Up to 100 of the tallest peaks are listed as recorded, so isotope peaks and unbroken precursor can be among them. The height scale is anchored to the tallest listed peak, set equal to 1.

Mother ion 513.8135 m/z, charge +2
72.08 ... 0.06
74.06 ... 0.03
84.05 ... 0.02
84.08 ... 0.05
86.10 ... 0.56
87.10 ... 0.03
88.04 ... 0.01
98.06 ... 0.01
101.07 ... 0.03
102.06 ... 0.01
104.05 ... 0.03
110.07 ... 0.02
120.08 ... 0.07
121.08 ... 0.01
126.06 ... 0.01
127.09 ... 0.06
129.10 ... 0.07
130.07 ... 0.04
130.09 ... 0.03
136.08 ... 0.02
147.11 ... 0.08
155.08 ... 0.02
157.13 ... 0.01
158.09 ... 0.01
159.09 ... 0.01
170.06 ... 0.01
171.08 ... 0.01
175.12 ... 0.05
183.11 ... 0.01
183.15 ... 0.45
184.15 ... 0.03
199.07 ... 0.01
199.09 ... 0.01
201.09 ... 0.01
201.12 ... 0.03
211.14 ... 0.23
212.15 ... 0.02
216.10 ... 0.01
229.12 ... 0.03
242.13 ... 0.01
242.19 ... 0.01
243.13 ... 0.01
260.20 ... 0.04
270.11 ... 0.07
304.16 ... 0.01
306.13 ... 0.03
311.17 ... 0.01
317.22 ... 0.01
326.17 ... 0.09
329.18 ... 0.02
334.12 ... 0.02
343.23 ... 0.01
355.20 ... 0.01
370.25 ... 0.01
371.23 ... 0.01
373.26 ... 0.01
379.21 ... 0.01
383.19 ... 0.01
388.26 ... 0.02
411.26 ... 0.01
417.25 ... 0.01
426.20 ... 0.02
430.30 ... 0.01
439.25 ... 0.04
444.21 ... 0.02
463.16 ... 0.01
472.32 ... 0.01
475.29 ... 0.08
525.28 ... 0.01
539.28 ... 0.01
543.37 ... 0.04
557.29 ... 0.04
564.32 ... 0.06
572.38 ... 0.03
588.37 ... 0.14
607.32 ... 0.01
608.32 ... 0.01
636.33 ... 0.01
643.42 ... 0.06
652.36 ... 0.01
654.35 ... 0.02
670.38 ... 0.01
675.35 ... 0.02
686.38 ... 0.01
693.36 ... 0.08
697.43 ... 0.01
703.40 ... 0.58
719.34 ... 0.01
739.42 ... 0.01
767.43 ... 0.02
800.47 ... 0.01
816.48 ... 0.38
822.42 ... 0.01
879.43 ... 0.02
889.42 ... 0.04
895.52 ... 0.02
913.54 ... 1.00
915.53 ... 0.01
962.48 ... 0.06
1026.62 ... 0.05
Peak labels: 913.54 y8+; 703.40 y6+; 86.10 Imm-L/I; 183.15 a2+; 816.48 y7+; 211.14 b2+; 588.37 y5+; 326.17 internal-PID; 475.29 y4+; 147.11 y1+; 129.10 y1-H2O+; 84.08 Imm-K-NH3; 1026.62 parent+; 439.25 b4+; 260.20 y2+; 184.15 a2+ isotope; 130.09 y1-NH3+; 229.12 internal-ID; 101.07 Imm-Q; 201.12 internal-LS; 87.10 Imm-L/I isotope; 767.43 b7+; 84.05 Imm-Q-NH3; 212.15 b2+ isotope; 654.35 internal-PIDLSQ; 388.26 y3+; 444.21 internal-DLSQ; 895.52 y8-H2O+; 329.18 internal-LSQ; 216.10 internal-SQ; 686.38 y6-NH3+; 311.17 internal-LSQ-H2O; 371.23 y3-NH3+; 370.25 y3-H2O+; 183.11 internal-LS-H2O; 411.26 a4+; 242.19 y2-H2O+; 88.04 Imm-D
Best match: LPIDLSQLK [99%]
Theoretical neutral mass: 1025.6121 Da; Precursor error: +0.3 ppm; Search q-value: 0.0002; Protein: Cysteine desulfurase IscS (iscS, A0AA42QW76); Species: Enterobacter cloacae; Precursor neutral mass: 1025.612 Da

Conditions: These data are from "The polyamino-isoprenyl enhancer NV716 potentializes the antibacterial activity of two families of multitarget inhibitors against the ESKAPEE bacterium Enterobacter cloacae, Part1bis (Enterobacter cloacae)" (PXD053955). Organism: Enterobacter cloacae. Sample conditions: strain: ATCC 23355; material: cell lysate; extract: streptavidin enrichment of click-labelled proteins. enzyme=trypsin. The mass spectrometer was Q Exactive Plus. Peaks come from MaxQuant's processed lists, in which most multiply charged fragments are given as 1+.